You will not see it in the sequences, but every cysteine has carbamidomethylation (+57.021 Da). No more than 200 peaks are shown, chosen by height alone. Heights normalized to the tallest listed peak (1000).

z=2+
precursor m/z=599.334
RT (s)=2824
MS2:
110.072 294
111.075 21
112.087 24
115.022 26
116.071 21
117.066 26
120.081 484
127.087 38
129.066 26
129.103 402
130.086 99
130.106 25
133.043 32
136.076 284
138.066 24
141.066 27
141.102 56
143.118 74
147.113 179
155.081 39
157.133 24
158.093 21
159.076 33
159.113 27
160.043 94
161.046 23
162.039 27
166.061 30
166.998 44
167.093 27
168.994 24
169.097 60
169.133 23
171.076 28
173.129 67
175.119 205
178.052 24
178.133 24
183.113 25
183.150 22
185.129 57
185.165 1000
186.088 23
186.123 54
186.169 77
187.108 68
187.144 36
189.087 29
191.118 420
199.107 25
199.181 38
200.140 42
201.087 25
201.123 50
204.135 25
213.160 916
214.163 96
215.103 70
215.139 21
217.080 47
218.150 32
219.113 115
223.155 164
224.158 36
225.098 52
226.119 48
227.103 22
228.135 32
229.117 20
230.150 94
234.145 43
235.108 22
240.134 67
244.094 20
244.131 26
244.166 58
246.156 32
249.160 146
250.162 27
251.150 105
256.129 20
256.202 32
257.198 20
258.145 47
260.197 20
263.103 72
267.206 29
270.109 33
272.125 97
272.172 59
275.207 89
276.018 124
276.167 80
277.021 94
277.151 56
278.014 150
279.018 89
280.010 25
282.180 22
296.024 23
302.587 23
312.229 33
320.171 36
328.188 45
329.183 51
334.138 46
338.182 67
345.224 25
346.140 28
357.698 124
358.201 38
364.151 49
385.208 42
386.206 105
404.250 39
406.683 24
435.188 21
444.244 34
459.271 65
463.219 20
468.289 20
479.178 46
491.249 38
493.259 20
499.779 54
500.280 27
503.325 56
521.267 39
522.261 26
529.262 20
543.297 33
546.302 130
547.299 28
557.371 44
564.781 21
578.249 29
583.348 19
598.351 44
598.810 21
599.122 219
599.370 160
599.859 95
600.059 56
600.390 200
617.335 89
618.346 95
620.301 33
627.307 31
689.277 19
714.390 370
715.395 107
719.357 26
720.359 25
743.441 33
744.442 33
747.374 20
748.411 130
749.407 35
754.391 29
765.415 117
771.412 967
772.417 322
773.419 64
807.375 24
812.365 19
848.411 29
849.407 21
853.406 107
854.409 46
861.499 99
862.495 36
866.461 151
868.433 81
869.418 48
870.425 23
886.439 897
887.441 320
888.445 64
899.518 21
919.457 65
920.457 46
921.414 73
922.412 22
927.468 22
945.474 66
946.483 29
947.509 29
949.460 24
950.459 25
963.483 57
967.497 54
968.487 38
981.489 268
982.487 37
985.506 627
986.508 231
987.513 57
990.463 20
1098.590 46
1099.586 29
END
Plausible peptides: {"VLVDGPASNVAR": "almost certain"}
Calculated mass: 1196.6513 Da
Explained intensity: 47%
Bonds covered: 11 of 11
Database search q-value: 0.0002
Neutral mass: 1196.653 Da
Peak labels: a2 185.165, y8 771.412, b2 213.160, y9 886.439, y10 985.506, y7 714.390, y8 isotope 772.417, y9 isotope 887.441, y10 isotope 986.508, y1 175.119, y5 546.302, y7++ 357.698, y7 isotope 715.395, y8++ 386.206, internal-VDG 272.125, b2 isotope 214.163, y6 617.335, y9-H2O 868.433, a2 isotope 186.169, internal-VD 215.103, internal-VD-CO 187.108, y4 459.271, y9 2nd isotope 888.445, y8 2nd isotope 773.419, internal-PA 169.097, y10 2nd isotope 987.513, internal-PA-CO 141.102, y10-H2O 967.497, internal-GPA 226.119, y9-NH3 869.418, y11 1098.590, internal-LVD 328.188, internal-LVDG 385.208, internal-GP 155.081, y7++ isotope 358.201, y10-NH3 968.487, internal-GP-CO 127.087, internal-DGP 270.109, b3 312.229, internal-AS 159.076, y2 246.156, y8-NH3 754.391, y11 isotope 1099.586, internal-AS-H2O 141.066, y3 345.224, imm R-NH3 112.087, y9-NH3 isotope 870.425, y1-NH3 158.093, y10++ 493.259, internal-PAS 256.129
Apparently also in the isolation window: AFDTFDVEKK [z=2] - y1 147.113, b2 219.113, y2 275.207, b3 334.138, y3 404.250, b4 435.188, y5 618.346, y6 765.415, y7 866.461, y8 981.489

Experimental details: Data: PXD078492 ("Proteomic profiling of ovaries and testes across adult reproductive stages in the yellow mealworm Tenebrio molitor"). Material from Tenebrio molitor was analysed. The peptides come from proteins digested with trypsin. Mass spectrometer: Q Exactive HF. Fragmentation method: HCD.